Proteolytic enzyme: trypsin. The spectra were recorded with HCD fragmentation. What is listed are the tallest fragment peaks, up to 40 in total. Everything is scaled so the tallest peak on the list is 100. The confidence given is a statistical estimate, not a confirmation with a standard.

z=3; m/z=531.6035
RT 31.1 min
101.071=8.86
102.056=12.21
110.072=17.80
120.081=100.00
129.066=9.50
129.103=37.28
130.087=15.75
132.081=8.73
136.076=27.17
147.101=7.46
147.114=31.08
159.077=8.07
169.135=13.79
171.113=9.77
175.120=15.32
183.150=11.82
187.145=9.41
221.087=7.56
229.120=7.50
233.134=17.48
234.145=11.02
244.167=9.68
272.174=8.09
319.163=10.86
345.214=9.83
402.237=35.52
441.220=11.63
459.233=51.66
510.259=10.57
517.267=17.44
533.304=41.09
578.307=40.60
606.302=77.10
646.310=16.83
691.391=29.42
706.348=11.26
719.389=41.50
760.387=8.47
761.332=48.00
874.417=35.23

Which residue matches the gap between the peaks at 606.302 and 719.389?
Taking the difference yields 113.087, in agreement with leucine or isoleucine (L/I), residue mass 113.084.

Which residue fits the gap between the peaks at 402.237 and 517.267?
Difference 115.030, in line with asparagine (N) with deamidation (residue mass 115.027).

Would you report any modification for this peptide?
Yes, it bears deamidation on N10.

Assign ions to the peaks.
y1 at 147.11; y3 at 345.21; y4 at 402.24; y5 at 517.27; y6 at 646.31; y7 at 761.33; y8 at 874.42; b4 at 459.23; b5 at 606.30; b6 at 719.39; y1-H2O at 129.10; y1-NH3 at 130.09; b4-H2O at 441.22; a5 at 578.31; a6 at 691.39; LD internal at 229.12; imm(E) at 102.06; imm(F) at 120.08

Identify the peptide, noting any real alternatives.
RTNSFILDEN(deam)GPTK
Est. probability: 0.99

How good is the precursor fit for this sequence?
The calculated m/z comes out at 531.6020, for an error of +2.8 ppm.

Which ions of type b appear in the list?
b4, b5 and b6.

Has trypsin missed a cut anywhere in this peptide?
1 missed: after R1.

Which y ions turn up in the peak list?
y1, y3, y4, y5, y6, y7 and y8.